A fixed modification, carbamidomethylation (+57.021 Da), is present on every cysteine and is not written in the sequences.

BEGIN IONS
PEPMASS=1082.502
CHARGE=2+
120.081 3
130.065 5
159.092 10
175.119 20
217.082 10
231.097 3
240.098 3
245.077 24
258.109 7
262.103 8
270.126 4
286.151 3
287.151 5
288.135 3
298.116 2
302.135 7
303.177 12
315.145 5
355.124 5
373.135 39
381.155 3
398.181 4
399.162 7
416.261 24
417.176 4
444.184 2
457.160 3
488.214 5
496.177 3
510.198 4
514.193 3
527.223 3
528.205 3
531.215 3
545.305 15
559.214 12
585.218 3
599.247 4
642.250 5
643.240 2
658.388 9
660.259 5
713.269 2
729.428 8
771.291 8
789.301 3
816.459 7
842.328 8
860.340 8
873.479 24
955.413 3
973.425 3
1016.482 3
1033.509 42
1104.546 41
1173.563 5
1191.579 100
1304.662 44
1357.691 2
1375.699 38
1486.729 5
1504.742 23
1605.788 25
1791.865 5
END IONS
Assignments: 159.092 [imm(W)], 175.119 [y1], 217.082 [a2], 231.097 [internal TE], 240.098 [internal EQ-H2O], 245.077 [b2], 258.109 [internal EQ], 270.126 [internal WT-H2O], 286.151 [y2-NH3], 287.151 [internal QW-CO], 288.135 [internal WT], 302.135 [internal TEA], 303.177 [y2], 315.145 [internal QW], 355.124 [b3-H2O], 373.135 [b3], 416.261 [y3], 417.176 [internal WTE], 488.214 [internal WTEA], 545.305 [y4], 559.214 [b4], 642.250 [b5-H2O], 643.240 [b5-NH3], 658.388 [y5], 660.259 [b5], 729.428 [y6], 771.291 [b6-H2O], 789.301 [b6], 816.459 [y7], 842.328 [b7-H2O], 860.340 [b7], 873.479 [y8], 955.413 [b8-H2O], 973.425 [b8], 1016.482 [y9-NH3], 1033.509 [y9], 1104.546 [y10], 1173.563 [y11-H2O], 1191.579 [y11], 1304.662 [y12], 1357.691 [y13-H2O], 1375.699 [y13], 1486.729 [y14-H2O], 1504.742 [y14], 1605.788 [y15], 1791.865 [y16]
Candidates, best first:
- DEQWTEALSACGSALELQR, 0.99
Elemental formula: C90H142N26O34S; Theoretical neutral mass: 2162.9902 Da; Matched intensity: 91%; Backbone bonds with an ion: 17 of 18; Order not fixed by the main ion series: D1-E2

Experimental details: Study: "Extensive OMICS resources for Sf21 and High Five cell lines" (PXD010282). Species listed for the study: Spodoptera frugiperda and Trichoplusia ni. Recorded for this sample: strain: Sf21; material: cells; extract: tryptic peptides, high pH reversed-phase prefractionated; method: MaxQuant Andromeda peak list, HCD FTMS. Proteins were digested with trypsin. Fragment peaks have been charge-reduced to 1+ wherever their charge could be determined.